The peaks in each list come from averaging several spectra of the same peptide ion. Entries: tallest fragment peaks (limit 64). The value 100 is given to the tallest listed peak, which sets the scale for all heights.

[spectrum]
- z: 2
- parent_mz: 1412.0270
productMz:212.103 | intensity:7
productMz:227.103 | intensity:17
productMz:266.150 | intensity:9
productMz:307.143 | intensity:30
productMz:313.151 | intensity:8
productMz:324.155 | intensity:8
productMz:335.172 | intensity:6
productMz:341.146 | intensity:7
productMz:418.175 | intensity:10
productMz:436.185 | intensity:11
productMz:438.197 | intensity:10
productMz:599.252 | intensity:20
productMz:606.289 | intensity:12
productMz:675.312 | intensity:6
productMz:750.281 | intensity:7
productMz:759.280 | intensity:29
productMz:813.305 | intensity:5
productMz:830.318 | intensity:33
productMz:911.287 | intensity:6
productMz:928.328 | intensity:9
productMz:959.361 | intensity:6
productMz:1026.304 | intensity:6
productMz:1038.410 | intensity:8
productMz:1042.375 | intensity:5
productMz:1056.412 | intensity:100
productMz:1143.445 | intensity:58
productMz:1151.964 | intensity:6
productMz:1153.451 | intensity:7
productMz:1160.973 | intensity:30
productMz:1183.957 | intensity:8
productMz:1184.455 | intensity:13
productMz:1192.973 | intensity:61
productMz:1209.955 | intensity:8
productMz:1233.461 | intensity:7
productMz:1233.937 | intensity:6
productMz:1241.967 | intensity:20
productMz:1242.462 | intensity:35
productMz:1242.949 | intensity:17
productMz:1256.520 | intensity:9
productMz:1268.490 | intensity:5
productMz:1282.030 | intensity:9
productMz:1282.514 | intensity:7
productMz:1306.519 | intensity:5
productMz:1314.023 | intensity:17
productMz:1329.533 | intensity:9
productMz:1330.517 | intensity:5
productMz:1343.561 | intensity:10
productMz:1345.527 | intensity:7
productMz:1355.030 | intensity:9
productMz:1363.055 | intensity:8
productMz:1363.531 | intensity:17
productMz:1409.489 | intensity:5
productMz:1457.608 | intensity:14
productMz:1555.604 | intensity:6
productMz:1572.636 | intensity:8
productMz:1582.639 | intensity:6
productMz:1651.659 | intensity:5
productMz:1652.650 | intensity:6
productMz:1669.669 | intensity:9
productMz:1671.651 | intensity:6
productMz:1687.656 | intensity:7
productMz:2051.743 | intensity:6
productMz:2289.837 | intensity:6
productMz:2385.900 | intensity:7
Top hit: GGPEPPAS(ph)SEM(ox)DDNSLSPEAC(cam)YEC(cam)K
Estimated confidence: about even, 55%
Other possibilities: GGPEPPASS(ph)EM(ox)DDNSLSPEAC(cam)YEC(cam)K (about even, 45%)
These differ only in where the modification sits.
Protein: Fibrillin-1 (Fbn1, Q61554); Location: 2697-2721; Species: Mus musculus
Peak assignments for the leading candidate: 307.143 -> y2; 436.185 -> y3; 599.252 -> y4; 759.280 -> y5; 830.318 -> y6; 959.361 -> y7; 1056.412 -> y8; 1143.445 -> y9; 1256.520 -> y10; 1343.561 -> y11; 1457.608 -> y12; 1572.636 -> y13; 1687.656 -> y14; 1241.967 -> y21²⁺; 212.103 -> b3; 341.146 -> b4; 438.197 -> b5; 606.289 -> b7; 418.175 -> y3-H2O; 1555.604 -> y13-NH3; 1192.973 -> y21-H3PO4²⁺; 1209.955 -> y21-CH4SO²⁺; 675.312 -> b8-H3PO4; 1038.410 -> b11-H3PO4; 1153.451 -> b12-H3PO4; 1268.490 -> b13-H3PO4; 1582.639 -> b16-H3PO4; 1669.669 -> b17-H3PO4; 313.151 -> a4; 1363.055 -> precursor-H3PO4²⁺; 227.103 -> PE internal; 266.150 -> PPA internal; 324.155 -> PEP internal; 750.281 -> PEAC(cam)YE internal; 1242.462 -> y21²⁺ iso1; 1242.949 -> y21²⁺ iso2

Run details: The sample comes from Mus musculus. How were the ions fragmented? By HCD.